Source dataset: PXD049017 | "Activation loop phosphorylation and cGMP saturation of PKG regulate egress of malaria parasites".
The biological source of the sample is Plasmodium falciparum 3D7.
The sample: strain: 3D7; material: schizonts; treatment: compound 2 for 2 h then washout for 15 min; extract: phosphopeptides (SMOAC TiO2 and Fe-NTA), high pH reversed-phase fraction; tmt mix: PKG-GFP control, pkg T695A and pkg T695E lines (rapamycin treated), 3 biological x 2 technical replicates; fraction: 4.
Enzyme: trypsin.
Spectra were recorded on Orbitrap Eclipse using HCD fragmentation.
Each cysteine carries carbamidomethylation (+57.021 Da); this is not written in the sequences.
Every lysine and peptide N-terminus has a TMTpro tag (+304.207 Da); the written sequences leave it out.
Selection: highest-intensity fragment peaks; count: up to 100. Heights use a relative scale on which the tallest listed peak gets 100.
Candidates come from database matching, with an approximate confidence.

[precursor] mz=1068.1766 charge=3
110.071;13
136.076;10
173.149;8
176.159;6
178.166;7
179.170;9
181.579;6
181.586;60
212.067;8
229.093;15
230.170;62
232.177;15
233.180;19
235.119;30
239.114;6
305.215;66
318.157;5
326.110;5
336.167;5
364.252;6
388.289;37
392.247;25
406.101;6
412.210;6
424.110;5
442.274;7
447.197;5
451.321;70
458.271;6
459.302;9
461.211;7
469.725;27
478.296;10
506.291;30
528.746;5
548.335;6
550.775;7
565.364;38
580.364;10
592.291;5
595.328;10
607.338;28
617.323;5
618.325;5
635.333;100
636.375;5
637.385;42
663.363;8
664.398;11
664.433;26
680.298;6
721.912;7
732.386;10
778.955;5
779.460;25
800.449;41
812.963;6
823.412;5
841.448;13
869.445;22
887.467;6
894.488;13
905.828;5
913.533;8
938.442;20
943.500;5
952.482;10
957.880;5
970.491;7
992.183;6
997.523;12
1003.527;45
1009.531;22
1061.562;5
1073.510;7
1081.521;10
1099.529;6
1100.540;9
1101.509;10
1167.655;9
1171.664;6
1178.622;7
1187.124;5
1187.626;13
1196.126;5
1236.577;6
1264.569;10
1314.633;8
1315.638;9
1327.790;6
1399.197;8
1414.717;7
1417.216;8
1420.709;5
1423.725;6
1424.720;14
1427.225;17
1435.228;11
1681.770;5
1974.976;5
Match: SNEPHTETNS[Phospho]S[Phospho]IDKDDVNK, probability 0.65; or SNEPHTET[Phospho]NS[Phospho]SIDKDDVNK, probability 0.15; or SNEPHTET[Phospho]NSS[Phospho]IDKDDVNK, probability 0.15
Positional isomers that this scan does not fully resolve.
Protein: Multidrug resistance protein 2 (PF3D7_1447900, Q8IKZ6)
Residues: 925-943
Taxon: Plasmodium falciparum
Ion assignments, assuming the first: immonium H (110.07); cleaved tag (305.22); internal PHT-18 (318.16); internal PHT (336.17); a1 (364.25); b1 (392.25); y1 (451.32); a2 (478.30); b2 (506.29); y2-17 (548.34); y2 (565.36); a3 (607.34); b3-18 (617.32); b3 (635.33); internal DKD (663.36); y3 (664.43); internal PHTETN (680.30); b4 (732.39); y4 (779.46); a5 (841.45); b5 (869.45); y5 (894.49); b6-18 (952.48); b6 (970.49); b7-18 (1081.52); b7 (1099.53); b9 (1314.63); b9+i (1315.64)